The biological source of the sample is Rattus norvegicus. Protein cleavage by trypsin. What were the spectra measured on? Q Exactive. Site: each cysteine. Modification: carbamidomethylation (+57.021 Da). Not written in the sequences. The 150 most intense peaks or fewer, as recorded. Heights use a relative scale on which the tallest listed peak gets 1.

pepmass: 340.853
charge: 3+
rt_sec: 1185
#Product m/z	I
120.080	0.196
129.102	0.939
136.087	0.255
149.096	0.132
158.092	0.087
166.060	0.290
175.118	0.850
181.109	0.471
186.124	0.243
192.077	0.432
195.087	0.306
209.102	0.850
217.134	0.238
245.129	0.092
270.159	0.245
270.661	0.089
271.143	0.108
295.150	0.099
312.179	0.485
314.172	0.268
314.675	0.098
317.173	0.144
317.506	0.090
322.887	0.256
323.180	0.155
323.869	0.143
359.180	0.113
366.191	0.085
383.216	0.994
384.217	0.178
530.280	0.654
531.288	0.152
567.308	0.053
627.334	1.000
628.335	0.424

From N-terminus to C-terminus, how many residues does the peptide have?
Number of residues: 9.

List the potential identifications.
AHGKPFAHR [99%]

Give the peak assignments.
immonium F	120.080
y1-NH3	158.092
y1	175.118
a2	181.109
int. GK	186.124
int. HG	195.087
b2	209.102
int. PF-CO	217.134
int. PF	245.129
y2-NH3	295.150
y2	312.179
y5++	314.172
y5++ iso1	314.675
y8+++	317.173
y8+++ iso1	317.506
int. HGK	323.180
y3-NH3	366.191
y3	383.216
y3 iso1	384.217
y4	530.280
y4 iso1	531.288
y5	627.334
y5 iso1	628.335